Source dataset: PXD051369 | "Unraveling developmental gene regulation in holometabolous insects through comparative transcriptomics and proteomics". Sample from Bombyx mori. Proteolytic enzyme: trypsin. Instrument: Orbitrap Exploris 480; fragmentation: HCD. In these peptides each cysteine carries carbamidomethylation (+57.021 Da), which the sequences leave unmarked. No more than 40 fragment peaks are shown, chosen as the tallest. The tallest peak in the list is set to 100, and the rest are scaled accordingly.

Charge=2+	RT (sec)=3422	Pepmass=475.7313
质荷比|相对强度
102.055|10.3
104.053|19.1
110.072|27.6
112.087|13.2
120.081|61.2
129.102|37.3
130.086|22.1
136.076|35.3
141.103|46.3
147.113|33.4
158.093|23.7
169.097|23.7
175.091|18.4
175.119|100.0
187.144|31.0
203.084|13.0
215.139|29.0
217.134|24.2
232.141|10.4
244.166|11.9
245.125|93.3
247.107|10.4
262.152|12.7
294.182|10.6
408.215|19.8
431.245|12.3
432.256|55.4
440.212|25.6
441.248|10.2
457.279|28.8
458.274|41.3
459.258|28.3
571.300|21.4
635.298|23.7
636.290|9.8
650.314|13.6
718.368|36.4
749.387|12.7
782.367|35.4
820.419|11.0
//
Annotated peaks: 147.113 y1 +K, 294.182 y2 +F, 431.245 y3 +H, 635.298 y5 +GM[+15.9949], 782.367 y6 +F, 440.212 y7 2+ +P, 169.097 b2 +AP, 129.102 y1-H2O, 130.086 y1-NH3, 571.300 y5-CH4SO, 718.368 y6-CH4SO, 408.215 y7-CH4SO 2+, 141.103 a2, 104.053 imm(M), 110.072 imm(H), 120.081 imm(F)
Best candidate: APFGM[+15.9949]HFK (very strong, 99%)
Modified residues: oxidation on M5 | Chemical formula: C45H63N11O10S | Monoisotopic mass: 949.4480 Da | Cleavages seen: 6 of 7 | Precursor neutral mass: 949.448 Da | Order not fixed by the main ion series: G4-M5